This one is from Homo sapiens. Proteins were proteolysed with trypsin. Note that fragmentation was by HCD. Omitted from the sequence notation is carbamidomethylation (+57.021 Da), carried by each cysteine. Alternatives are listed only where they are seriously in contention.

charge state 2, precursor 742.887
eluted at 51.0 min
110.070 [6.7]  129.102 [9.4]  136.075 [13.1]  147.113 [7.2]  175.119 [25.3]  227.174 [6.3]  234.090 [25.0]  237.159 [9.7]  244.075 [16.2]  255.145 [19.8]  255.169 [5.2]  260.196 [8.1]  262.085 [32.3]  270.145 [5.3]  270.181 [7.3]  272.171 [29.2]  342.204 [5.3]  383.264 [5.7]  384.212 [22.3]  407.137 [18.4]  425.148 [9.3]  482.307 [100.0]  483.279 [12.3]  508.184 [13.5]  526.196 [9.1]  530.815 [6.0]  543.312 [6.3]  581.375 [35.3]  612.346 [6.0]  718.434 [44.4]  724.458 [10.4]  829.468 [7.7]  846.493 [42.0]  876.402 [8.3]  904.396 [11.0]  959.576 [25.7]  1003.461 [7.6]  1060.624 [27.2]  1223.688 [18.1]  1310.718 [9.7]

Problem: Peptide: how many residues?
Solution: It has 12 residues.

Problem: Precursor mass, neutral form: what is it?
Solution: First m/z − 1.00728, then × 2: 1483.759 Da.

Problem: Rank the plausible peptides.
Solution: [+43.0058]-MSYTLQHVPIPR, probability 0.99

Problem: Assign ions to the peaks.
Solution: 175.119 y1 +R; 272.171 y2 +P; 482.307 y4 +PI; 581.375 y5 +V; 718.434 y6 +H; 846.493 y7 +Q; 959.576 y8 +L; 1060.624 y9 +T; 530.815 y9++; 1223.688 y10 +Y; 612.346 y10++; 1310.718 y11 +S; 262.085 b2 +[+43.0058]-MS; 425.148 b3 +Y; 526.196 b4 +T; 904.396 b7 +LQH; 1003.461 b8 +V; 255.145 y2-NH3; 829.468 y7-NH3; 244.075 b2-H2O; 407.137 b3-H2O; 508.184 b4-H2O; 234.090 a2; 876.402 a7; 110.070 Imm-H; 136.075 Imm-Y

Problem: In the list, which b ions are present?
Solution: b2, b3, b4, b7 and b8.

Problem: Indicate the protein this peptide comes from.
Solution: Glycine N-acyltransferase (GLYAT, Q6IB77), residues 275 to 286.

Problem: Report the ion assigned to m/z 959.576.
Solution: The ion observed at m/z 959.576 is y8. It represents the last 8 residues (LQHVPIPR), charge 1+.